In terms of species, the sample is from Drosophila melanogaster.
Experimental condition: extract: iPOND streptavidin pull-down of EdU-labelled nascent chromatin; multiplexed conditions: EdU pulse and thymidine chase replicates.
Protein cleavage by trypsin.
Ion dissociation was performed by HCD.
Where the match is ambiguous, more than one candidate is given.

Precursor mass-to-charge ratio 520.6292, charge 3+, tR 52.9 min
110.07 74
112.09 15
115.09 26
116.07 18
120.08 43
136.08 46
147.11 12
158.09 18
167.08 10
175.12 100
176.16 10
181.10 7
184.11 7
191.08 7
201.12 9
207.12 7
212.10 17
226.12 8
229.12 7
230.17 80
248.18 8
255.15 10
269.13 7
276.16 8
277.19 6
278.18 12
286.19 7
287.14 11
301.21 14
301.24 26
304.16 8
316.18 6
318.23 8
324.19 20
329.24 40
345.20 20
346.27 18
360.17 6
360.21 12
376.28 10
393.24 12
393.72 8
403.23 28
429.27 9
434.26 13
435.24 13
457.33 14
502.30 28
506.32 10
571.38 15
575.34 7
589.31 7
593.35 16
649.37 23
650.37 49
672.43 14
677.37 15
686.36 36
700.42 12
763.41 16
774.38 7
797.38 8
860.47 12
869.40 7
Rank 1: VK(tmt)NEPNFVVER
Reliability: 0.99
Lower-ranked matches: nothing close
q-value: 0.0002 | Protein: Heterochromatin protein 1c (HP1c, Q9VCU6) | Residues: 2-12 | Protein's organism: Drosophila melanogaster | Order not shown by the fragments: V1-K2
Fragment ions: R-17 immonium (112.09), F immonium (120.08), y_1-17 (158.09), y_1 (175.12), tag ion (230.17), b_3-18(2+) (277.19), b_3(2+) (286.19), y_2-17 (287.14), y_2 (304.16), y_3 (403.23), b_2 (457.33), y_4 (502.30), b_3 (571.38), y_5 (649.37), a_4 (672.43), b_4 (700.42), y_6 (763.41), y_7 (860.47)